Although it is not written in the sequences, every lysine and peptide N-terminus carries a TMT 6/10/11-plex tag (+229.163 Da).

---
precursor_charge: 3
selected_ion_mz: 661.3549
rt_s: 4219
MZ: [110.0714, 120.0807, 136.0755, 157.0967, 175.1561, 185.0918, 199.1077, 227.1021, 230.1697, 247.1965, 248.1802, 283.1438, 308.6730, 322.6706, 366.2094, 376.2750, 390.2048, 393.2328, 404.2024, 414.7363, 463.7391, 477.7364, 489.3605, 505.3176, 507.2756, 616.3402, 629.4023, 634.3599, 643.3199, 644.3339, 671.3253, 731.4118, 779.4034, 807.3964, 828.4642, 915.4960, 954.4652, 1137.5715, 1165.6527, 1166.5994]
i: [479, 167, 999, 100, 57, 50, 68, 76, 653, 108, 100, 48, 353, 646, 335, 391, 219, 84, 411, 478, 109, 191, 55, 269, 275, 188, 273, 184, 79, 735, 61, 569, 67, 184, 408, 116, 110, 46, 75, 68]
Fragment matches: 136.0755 = imm. Y, 644.3339 = b3, 230.1697 = cleaved tag, 322.6706 = b3++, 731.4118 = y4, 110.0714 = imm. H, 414.7363 = y5++, 404.2024 = b4++, 828.4642 = y5, 376.2750 = y1, 366.2094 = y4++, 507.2756 = b2, 505.3176 = y2, 477.7364 = b5++, 616.3402 = a3, 807.3964 = b4, 634.3599 = y3, 120.0807 = imm. F, 915.4960 = y6, 954.4652 = b5, 157.0967 = internal SP-CO, 393.2328 = b1, 227.1021 = internal PE, 199.1077 = internal PE-CO, 779.4034 = a4, 185.0918 = internal SP
Candidate peptides:
- YNHYFLSPPEEK | confident
Modified residues: only the fixed ones | Molecular formula: C88[13C]8H138N18[15N]2O25 | Monoisotopic mass: 1981.0351 Da | Precursor error: +3.9 ppm | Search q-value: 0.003 | Order not fixed by the main ion series: none

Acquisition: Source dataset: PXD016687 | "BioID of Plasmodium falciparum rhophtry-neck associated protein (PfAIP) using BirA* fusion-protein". This one is from Plasmodium falciparum. Recorded for this sample: material: schizont-infected erythrocytes; genotype: PfAIP-2xFKBP-GFP with mCherry-FRB-BirA* ligase; extract: streptavidin enrichment of biotinylated proteins; method: TMT labelling, nanoLC-MS/MS Q Exactive Plus, positive DDA; mixed samples: rapalog-treated and untreated. The digesting enzyme was trypsin.